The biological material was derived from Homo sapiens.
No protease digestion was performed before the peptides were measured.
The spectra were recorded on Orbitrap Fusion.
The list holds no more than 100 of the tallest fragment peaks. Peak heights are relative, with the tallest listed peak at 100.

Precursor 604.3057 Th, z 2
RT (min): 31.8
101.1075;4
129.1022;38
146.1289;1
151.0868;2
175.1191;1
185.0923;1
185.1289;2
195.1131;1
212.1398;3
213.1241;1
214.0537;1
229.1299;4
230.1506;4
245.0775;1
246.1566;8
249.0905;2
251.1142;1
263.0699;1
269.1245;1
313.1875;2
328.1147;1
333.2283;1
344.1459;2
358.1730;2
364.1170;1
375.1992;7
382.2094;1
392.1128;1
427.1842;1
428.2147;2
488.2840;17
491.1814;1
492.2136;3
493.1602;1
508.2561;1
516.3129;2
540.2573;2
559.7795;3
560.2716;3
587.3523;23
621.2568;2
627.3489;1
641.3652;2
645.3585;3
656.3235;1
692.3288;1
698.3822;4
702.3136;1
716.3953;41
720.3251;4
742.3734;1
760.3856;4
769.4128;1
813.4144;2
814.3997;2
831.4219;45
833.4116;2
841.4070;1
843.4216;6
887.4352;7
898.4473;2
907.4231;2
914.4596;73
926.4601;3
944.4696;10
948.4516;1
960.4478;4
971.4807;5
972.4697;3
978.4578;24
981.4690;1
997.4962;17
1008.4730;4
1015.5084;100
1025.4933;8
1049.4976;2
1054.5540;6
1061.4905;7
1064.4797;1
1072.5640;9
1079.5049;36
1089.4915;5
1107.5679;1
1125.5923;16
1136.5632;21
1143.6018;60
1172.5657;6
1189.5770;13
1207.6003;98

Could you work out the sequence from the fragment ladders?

The precursor has m/z 604.3057 and charge 2+, which gives a neutral mass of 1206.597 Da.

Here is the y series, read from the C-terminus and starting from water plus a proton (19.018):
y2 246.1566: +227.1388 = possibly A + R, or L/I + N, or Q + V
y3 375.1992: +129.0426 = E
y4 488.2840: +113.0848 = L/I
y5 587.3523: +99.0683 = V
y6 716.3953: +129.0430 = E
y7 831.4219: +115.0266 = D
y8 978.4578: +147.0359 = M(+15.99)
y9 1079.5049: +101.0471 = T
Step from the last y ion to MH+: 128.10 = K

The b series goes from the N-terminus, and its starting value is a proton (1.007):
b2 230.1506: +229.1433 = possibly K + T
b4 492.2136: +262.0630 = possibly D + M(+15.99), or M + M
b5 621.2568: +129.0432 = E
b6 720.3251: +99.0683 = V
b7 833.4116: +113.0865 = L/I
Taking water and the last b ion from MH+ leaves 356.18 = a gap (residues unknown)

So far the sequence reads KTM[+15.9949]DEVLE[227.1388], with masses in place of the unread parts. L stands for leucine or isoleucine, which have the same mass.

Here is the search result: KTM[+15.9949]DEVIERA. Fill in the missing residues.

Gap 227.1388 -> RA (227.138)
Its calculated mass is 1206.591 Da, and the precursor gives 1206.597.

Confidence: secure, 99%
Peak labels: a1 = 101.1075; b2-H2O = 212.1398; b2-NH3 = 213.1241; y2-NH3 = 229.1299; b2 = 230.1506; y2 = 246.1566; b3-CH4SO = 313.1875; DEV internal = 344.1459; y3-NH3 = 358.1730; TM[+15.9949]D internal = 364.1170; y3 = 375.1992; M[+15.9949]DE internal = 392.1128; b4-CH4SO = 428.2147; y4 = 488.2840; M[+15.9949]DEV internal = 491.1814; b4 = 492.2136; TM[+15.9949]DE internal = 493.1602; y9-CH4SO++ = 508.2561; y9++ = 540.2573; b9++ = 559.7795; y5 = 587.3523; b5 = 621.2568; b6-CH4SO = 656.3235; a6 = 692.3288; y6-H2O = 698.3822; b6-H2O = 702.3136; y6 = 716.3953; b6 = 720.3251; b7-CH4SO = 769.4128; y7-H2O = 813.4144; y7-NH3 = 814.3997; y7 = 831.4219; b7 = 833.4116; b8-CH4SO = 898.4473; y8-CH4SO = 914.4596; y8-H2O = 960.4478; y8 = 978.4578; y9-CH4SO = 1015.5084; b9-CH4SO = 1054.5540; y9-H2O = 1061.4905; y9 = 1079.5049; parent = 1207.6003